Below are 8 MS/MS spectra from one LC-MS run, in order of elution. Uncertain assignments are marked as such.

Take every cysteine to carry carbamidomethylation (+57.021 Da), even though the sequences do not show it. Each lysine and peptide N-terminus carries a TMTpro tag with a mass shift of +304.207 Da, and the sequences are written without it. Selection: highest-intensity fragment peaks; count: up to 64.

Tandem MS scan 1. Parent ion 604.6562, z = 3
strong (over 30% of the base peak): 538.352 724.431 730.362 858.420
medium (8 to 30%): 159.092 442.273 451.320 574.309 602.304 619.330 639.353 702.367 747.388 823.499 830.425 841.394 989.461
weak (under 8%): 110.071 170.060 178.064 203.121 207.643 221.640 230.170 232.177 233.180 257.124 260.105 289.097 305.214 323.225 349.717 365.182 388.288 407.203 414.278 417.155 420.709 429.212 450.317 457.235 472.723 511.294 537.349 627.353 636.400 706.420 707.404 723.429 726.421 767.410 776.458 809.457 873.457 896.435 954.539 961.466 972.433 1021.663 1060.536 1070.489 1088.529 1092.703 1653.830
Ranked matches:
#1 HCQQMVWSK (99%)
Explained intensity: 80%
Peak annotations: 451.32 = y(1) | 538.35 = y(2) | 724.43 = y(3) | 823.50 = y(4) | 954.54 = y(5) | 442.27 = b(1) | 221.64 = b(1)++ | 602.30 = b(2) | 730.36 = b(3) | 858.42 = b(4) | 989.46 = b(5) | 1088.53 = b(6) | 706.42 = y(3)-H2O | 707.40 = y(3)-NH3 | 841.39 = b(4)-NH3 | 420.71 = b(4)-H2O++ | 972.43 = b(5)-NH3 | 414.28 = a(1) | 574.31 = a(2) | 702.37 = a(3) | 830.43 = a(4) | 961.47 = a(5) | 1060.54 = a(6) | 257.12 = int. QQ | 260.11 = int. QM | 289.10 = int. CQ | 417.16 = int. CQQ | 110.07 = immonium H | 159.09 = immonium W | 305.21 = tag ion

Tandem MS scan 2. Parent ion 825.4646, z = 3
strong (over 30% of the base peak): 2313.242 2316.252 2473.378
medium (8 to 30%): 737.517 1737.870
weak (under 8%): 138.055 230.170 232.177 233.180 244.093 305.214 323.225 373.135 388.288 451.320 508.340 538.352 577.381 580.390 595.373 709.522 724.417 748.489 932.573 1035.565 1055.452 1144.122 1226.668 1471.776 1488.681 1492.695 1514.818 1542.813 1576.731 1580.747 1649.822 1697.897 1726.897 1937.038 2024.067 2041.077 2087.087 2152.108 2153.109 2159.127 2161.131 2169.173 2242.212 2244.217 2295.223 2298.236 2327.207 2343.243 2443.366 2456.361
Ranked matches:
#1 KPGNNEGSGAPSPLSK, carrying a sodium ion in place of a proton (+21.982 Da) at an undetermined site (40%)
Peak annotations: 451.32 = y(1) | 538.35 = y(2) | 748.49 = y(4) | 932.57 = y(6) | 1737.87 = y(15) | 737.52 = b(1) | 1471.78 = b(9) | 1542.81 = b(10) | 1726.90 = b(12) | 1937.04 = b(14) | 2024.07 = b(15) | 709.52 = a(1) | 1514.82 = a(10) | 305.21 = tag ion

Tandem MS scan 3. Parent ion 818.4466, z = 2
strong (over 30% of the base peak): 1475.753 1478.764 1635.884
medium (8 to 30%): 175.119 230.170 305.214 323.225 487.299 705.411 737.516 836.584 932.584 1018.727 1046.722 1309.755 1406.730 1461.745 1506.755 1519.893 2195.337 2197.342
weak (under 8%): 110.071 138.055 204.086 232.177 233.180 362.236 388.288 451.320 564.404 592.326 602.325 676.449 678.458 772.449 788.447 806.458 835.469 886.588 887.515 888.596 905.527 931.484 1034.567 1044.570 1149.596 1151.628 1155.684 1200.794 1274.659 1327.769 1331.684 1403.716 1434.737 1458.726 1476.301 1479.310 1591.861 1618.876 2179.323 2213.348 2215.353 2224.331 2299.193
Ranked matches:
#1 GTEITVEDQLAR (90%)
Explained intensity: 30%
Peak annotations: 175.12 = y(1) | 487.30 = y(4) | 602.33 = y(5) | 931.48 = y(8) | 1044.57 = y(9) | 1274.66 = y(11) | 362.24 = b(1) | 592.33 = b(3) | 705.41 = b(4) | 806.46 = b(5) | 905.53 = b(6) | 1034.57 = b(7) | 1149.60 = b(8) | 788.45 = b(5)-H2O | 887.52 = b(6)-H2O | 1635.88 = prec | 305.21 = tag ion

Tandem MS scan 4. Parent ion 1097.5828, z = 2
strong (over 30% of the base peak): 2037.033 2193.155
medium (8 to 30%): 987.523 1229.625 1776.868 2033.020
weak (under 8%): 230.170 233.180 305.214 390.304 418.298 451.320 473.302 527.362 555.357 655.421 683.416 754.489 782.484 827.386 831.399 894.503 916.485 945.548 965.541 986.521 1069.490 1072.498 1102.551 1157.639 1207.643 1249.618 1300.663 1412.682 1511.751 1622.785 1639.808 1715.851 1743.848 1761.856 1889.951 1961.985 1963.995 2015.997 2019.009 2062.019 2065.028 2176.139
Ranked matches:
#1 LHQVYFDAPSCVK plus a sodium ion in place of a proton (+21.982 Da), site not determined (90%)
Peak annotations: 451.32 = y(1) | 894.50 = y(5) | 965.54 = y(6) | 1102.55 = y(7) | 1249.62 = y(8) | 1412.68 = y(9) | 1511.75 = y(10) | 1639.81 = y(11) | 1776.87 = y(12) | 418.30 = b(1) | 555.36 = b(2) | 683.42 = b(3) | 782.48 = b(4) | 945.55 = b(5) | 1229.63 = b(7) | 1300.66 = b(8) | 1743.85 = b(12) | 1622.79 = y(11)-NH3 | 390.30 = a(1) | 527.36 = a(2) | 655.42 = a(3) | 754.49 = a(4) | 1715.85 = a(12) | 305.21 = tag ion

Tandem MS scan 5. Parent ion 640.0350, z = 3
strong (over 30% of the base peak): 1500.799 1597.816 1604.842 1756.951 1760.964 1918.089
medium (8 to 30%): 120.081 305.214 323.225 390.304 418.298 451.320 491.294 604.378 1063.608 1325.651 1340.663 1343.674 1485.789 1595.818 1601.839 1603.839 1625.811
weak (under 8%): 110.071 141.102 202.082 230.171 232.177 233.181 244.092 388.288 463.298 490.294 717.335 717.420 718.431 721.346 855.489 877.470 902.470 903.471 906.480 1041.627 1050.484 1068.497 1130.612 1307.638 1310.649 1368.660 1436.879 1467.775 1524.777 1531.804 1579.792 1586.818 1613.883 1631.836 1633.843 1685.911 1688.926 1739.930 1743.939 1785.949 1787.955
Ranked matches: unidentified

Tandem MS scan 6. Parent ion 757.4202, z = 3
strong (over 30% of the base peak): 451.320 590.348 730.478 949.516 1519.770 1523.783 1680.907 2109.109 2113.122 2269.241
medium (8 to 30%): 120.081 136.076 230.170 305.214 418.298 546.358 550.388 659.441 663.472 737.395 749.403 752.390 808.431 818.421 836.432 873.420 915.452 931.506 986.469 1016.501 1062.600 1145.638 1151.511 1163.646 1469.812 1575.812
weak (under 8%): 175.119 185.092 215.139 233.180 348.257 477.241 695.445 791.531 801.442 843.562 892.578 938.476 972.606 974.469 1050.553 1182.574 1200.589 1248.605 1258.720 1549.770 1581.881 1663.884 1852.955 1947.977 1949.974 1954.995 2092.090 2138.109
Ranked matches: not identified

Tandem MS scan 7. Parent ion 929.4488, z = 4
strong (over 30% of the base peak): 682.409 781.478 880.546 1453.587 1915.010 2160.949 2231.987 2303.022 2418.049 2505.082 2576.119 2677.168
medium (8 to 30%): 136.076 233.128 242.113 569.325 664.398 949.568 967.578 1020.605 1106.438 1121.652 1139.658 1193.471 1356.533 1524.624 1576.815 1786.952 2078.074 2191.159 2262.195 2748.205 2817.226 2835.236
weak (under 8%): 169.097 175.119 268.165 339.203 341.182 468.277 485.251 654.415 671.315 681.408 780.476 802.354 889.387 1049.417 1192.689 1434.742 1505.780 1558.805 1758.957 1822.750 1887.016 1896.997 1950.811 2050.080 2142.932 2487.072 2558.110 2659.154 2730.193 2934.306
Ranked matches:
#1 YTIVVSATASDAAPLQYLAPYSGCSMGEYFR with a sodium ion in place of a proton (+21.982 Da) (unlocalised) (90%)
Peak annotations: 175.12 = y(1) | 485.25 = y(3) | 671.32 = y(5) | 802.35 = y(6) | 889.39 = y(7) | 1049.42 = y(8) | 1106.44 = y(9) | 1193.47 = y(10) | 1356.53 = y(11) | 1453.59 = y(12) | 1524.62 = y(13) | 2418.05 = y(21) | 2505.08 = y(22) | 2576.12 = y(23) | 2677.17 = y(24) | 2748.21 = y(25) | 2835.24 = y(26) | 2934.31 = y(27) | 468.28 = b(1) | 569.33 = b(2) | 682.41 = b(3) | 781.48 = b(4) | 880.55 = b(5) | 967.58 = b(6) | 1139.66 = b(8) | 1434.74 = b(11) | 1505.78 = b(12) | 1576.82 = b(13) | 1786.95 = b(15) | 1915.01 = b(16) | 2078.07 = b(17) | 2191.16 = b(18) | 2262.20 = b(19) | 2487.07 = y(22)-H2O | 2558.11 = y(23)-H2O | 2659.15 = y(24)-H2O | 2730.19 = y(25)-H2O | 2817.23 = y(26)-H2O | 664.40 = b(3)-H2O | 949.57 = b(6)-H2O | 1020.61 = b(7)-H2O | 1121.65 = b(8)-H2O | 1192.69 = b(9)-H2O | 1558.81 = b(13)-H2O | 1897.00 = b(16)-H2O | 654.42 = a(3) | 1758.96 = a(15) | 1887.02 = a(16) | 2050.08 = a(17) | 169.10 = int. AP | 339.20 = int. PLQ | 136.08 = immonium Y

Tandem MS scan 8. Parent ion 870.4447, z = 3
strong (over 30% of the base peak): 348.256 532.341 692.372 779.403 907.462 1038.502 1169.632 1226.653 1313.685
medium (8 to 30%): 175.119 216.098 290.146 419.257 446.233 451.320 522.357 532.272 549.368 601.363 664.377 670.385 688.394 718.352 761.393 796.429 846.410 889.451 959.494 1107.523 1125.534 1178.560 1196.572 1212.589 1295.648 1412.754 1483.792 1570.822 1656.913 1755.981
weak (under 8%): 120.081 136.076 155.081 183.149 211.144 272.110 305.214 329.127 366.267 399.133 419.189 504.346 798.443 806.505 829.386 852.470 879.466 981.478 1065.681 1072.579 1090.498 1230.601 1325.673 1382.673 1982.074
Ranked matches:
#1 NLCSQMSAVSGPLLQWLEDR picked at isotope +1 (99%)
Explained intensity: 75%
Peak annotations: 175.12 = y(1) | 290.15 = y(2) | 419.19 = y(3) | 532.27 = y(4) | 718.35 = y(5) | 846.41 = y(6) | 959.49 = y(7) | 1072.58 = y(8) | 1169.63 = y(9) | 1226.65 = y(10) | 1313.69 = y(11) | 1412.75 = y(12) | 1483.79 = y(13) | 1570.82 = y(14) | 419.26 = b(1) | 532.34 = b(2) | 692.37 = b(3) | 779.40 = b(4) | 907.46 = b(5) | 1038.50 = b(6) | 1125.53 = b(7) | 1196.57 = b(8) | 1295.65 = b(9) | 1382.67 = b(10) | 829.39 = y(6)-NH3 | 761.39 = b(4)-H2O | 889.45 = b(5)-H2O | 1107.52 = b(7)-H2O | 1178.56 = b(8)-H2O | 504.35 = a(2) | 664.38 = a(3) | 879.47 = a(5) | 155.08 = int. GP | 183.15 = int. PL-CO | 211.14 = int. PL | 216.10 = int. SQ | 305.21 = tag ion

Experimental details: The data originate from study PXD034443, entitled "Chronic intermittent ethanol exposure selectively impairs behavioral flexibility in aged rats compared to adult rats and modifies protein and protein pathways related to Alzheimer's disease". The sample was sourced from Rattus norvegicus. Recorded for this sample: material: hippocampus; time: aged (70 weeks old at start); tmt mix: ethanol gavage and water gavage rats; fraction: 11. Cleaved with trypsin. The instrument used was Q Exactive HF.